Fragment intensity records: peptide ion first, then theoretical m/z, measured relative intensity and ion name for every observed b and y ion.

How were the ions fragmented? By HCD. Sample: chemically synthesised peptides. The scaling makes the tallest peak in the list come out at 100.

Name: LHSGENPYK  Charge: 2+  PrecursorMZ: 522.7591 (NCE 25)
147.113/14 (y1)
251.150/68 (b2)
338.182/7 (b3)
368.175/3 (b7^2+)
407.229/9 (y3)
466.217/73 (y8^2+)
638.289/11 (b6)
707.336/14 (y6)
794.368/100 (y7)
898.405/4 (b8)
931.427/2 (y8)

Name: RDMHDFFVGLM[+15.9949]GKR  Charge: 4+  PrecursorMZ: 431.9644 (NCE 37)
175.119/28 (y1)
180.621/2 (y3^2+)
254.139/4 (y4^2+)
270.621/20 (b4^2+)
272.135/31 (b2)
303.214/4 (y2)
310.681/1 (y5^2+)
328.134/100 (b5^2+)
339.192/4 (y6^2+)
360.235/31 (y3)
388.726/2 (y7^2+)
401.669/59 (b6^2+)
403.176/33 (b3)
475.203/18 (b7^2+)
507.271/13 (y4)
524.737/2 (b8^2+)
540.235/9 (b4)
553.248/5 (b9^2+)
620.355/2 (y5)
655.262/32 (b5)
677.376/13 (y6)
776.445/4 (y7)
802.330/14 (b6)
949.398/7 (b7)
1105.488/3 (b9)

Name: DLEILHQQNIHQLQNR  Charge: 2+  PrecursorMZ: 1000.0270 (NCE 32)
175.119/12 (y1)
229.118/30 (b2)
289.162/16 (y2)
358.161/100 (b3)
417.220/23 (y3)
471.245/48 (b4)
530.305/36 (y4)
584.329/21 (b5)
639.837/9 (y10^2+)
658.363/40 (y5)
708.366/79 (y11^2+)
721.388/19 (b6)
764.908/40 (y12^2+)
795.422/62 (y6)
821.450/24 (y13^2+)
849.446/25 (b7)
885.972/10 (y14^2+)
908.506/14 (y7)
942.514/24 (y15^2+)
977.505/15 (b8)
1022.549/30 (y8)
1091.548/15 (b9)
1150.608/58 (y9)
1204.632/18 (b10)
1278.666/72 (y10)
1341.691/11 (b11)
1415.725/57 (y11)
1469.750/9 (b12)
1528.809/15 (y12)

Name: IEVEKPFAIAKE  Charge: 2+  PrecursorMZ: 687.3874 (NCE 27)
148.060/2 (y1)
243.134/98 (b2)
276.155/66 (y2)
342.202/26 (b3)
347.193/50 (y3)
452.269/6 (y8^2+)
460.277/9 (y4)
471.245/33 (b4)
514.295/3 (b9^2+)
516.790/3 (y9^2+)
531.314/9 (y5)
549.813/3 (b10^2+)
566.324/100 (y10^2+)
599.340/9 (b5)
613.861/7 (b11^2+)
630.845/52 (y11^2+)
678.382/22 (y6)
775.435/81 (y7)
843.461/3 (b7)
903.530/35 (y8)
914.498/29 (b8)
1027.582/59 (b9)
1032.572/41 (y9)
1098.619/72 (b10)
1131.641/58 (y10)
1226.714/3 (b11)
1260.683/8 (y11)